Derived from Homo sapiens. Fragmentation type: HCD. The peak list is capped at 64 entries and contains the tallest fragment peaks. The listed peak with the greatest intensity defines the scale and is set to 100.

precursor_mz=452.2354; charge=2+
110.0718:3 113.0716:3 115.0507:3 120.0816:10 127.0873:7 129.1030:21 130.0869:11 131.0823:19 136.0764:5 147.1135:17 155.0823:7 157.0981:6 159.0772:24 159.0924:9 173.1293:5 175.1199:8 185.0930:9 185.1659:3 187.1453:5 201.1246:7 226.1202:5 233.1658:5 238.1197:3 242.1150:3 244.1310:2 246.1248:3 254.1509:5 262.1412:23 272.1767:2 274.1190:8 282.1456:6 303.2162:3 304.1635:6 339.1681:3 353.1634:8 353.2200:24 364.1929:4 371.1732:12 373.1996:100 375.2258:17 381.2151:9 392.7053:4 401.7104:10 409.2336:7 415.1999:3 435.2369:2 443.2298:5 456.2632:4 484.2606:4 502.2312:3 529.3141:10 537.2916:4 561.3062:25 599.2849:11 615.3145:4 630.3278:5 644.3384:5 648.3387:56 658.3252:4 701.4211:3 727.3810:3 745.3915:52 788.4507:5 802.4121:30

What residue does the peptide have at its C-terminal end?
Lysine, written K.

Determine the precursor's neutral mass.
That works out to 902.456 Da: (m/z − 1.00728) × 2.

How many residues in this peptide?
Peptide length = 8 residues.

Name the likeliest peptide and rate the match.
TGPSWIN(deam)K
Certainty: 99%

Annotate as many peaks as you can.
147.1135 -> y1, 262.1412 -> y2, 375.2258 -> y3, 561.3062 -> y4, 648.3387 -> y5, 745.3915 -> y6, 373.1996 -> y6++, 802.4121 -> y7, 401.7104 -> y7++, 159.0772 -> b2, 129.1030 -> y1-H2O, 130.0869 -> y1-NH3, 244.1310 -> y2-H2O, 630.3278 -> y5-H2O, 727.3810 -> y6-H2O, 364.1929 -> y6-H2O++, 392.7053 -> y7-H2O++, 238.1197 -> b3-H2O, 131.0823 -> a2, 443.2298 -> p-H2O++, 127.0873 -> GP-CO internal, 155.0823 -> GP internal, 157.0981 -> PS-CO internal, 185.0930 -> PS internal, 242.1150 -> GPS internal, 246.1248 -> SW-CO internal, 274.1190 -> SW internal, 353.1634 -> PSW-H2O internal, 371.1732 -> PSW internal, 415.1999 -> WIN(deam) internal, 484.2606 -> PSWI internal, 502.2312 -> SWIN(deam) internal, 599.2849 -> PSWIN(deam) internal, 159.0924 -> imm W

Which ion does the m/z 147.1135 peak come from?
The signal at m/z 147.1135 is annotated y1: the last residue (K), charge 1+.

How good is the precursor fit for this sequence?
m/z calculated: 452.2322. Resulting error: +7.1 ppm.

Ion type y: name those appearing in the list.
y1, y2, y3, y4, y5, y6 and y7.